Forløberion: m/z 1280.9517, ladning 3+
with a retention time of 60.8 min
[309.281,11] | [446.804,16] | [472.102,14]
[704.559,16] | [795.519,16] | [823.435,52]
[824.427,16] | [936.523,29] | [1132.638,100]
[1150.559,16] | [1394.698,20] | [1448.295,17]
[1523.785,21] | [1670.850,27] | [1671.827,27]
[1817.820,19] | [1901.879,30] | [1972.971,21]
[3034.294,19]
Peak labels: y7 at 823.44 | y8 at 936.52 | y10 at 1132.64 | y13 at 1523.79 | y14 at 1670.85 | y17 at 1972.97
Putative peptide: QFKDSPTM[Oxidation]YQAVLTGNAAAC[Carbamidomethyl]FEDFPVISYQIGQK, uncertain

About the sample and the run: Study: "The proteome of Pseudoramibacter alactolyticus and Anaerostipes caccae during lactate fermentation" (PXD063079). Species in the dataset: Anaerostipes caccae and Pseudoramibacter alactolyticus. Peptides were produced with trypsin as the protease. Spectra were recorded on Q Exactive using HCD fragmentation.